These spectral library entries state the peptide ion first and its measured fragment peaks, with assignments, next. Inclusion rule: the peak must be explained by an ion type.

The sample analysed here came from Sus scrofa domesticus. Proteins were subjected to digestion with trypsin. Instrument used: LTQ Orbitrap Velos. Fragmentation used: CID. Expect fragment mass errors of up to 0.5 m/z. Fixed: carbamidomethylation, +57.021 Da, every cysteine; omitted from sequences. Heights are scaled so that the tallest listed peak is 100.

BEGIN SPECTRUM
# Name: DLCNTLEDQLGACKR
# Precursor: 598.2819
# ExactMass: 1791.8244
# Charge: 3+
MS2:
201.06 / 15 a2;
229.19 / 6 b2;
296.34 / 2 y5(2+);
371.25 / 2 b3-H2O;
389.25 / 6 b3;
390.33 / 2 b3+i;
416.85 / 3 y7(2+);
474.37 / 6 y8(2+);
516.41 / 12 y4-H2O or y13-H2O(3+);
522.46 / 18 y13(3+);
534.23 / 2 y4;
538.98 / 12 y9(2+);
646.05 / 13 y11(2+);
694.23 / 10 y12-H2O(2+) or y12-NH3(2+);
703.16 / 54 y12(2+);
774.22 / 20 y13-H2O(2+) or y13-NH3(2+);
783.11 / 100 y13(2+);
947.62 / 2 y8
END SPECTRUM
Reliability: 0.99

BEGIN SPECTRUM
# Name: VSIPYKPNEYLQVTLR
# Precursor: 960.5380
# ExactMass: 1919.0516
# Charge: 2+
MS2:
389.29 / 16 y3;
390.32 / 3 y3+i;
616.47 / 3 y5;
681.16 / 12 y11(2+);
729.45 / 5 y6;
811.13 / 23 y13(2+);
858.58 / 4 y14-H2O(2+);
867.79 / 5 y14(2+);
892.62 / 6 y7;
1021.68 / 4 y8;
1232.72 / 100 y10;
1233.73 / 59 y10+i;
1360.95 / 6 y11;
1361.80 / 6 y11+i;
1523.80 / 3 y12;
1620.83 / 13 y13;
1621.86 / 3 y13+i
END SPECTRUM
Reliability: 0.90

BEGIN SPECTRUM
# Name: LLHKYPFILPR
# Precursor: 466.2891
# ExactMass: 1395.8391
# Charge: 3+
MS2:
175.11 / 8 y1;
199.18 / 32 a2;
227.30 / 12 b2;
272.37 / 14 y2;
371.82 / 30 y6(2+);
385.37 / 52 y3;
391.11 / 62 y9(3+);
498.43 / 55 y4;
499.39 / 13 y4+i;
517.46 / 10 y8(2+);
563.46 / 7 b9(2+);
586.07 / 100 y9(2+);
655.50 / 11 b5;
905.62 / 7 y7
END SPECTRUM
Reliability: 0.99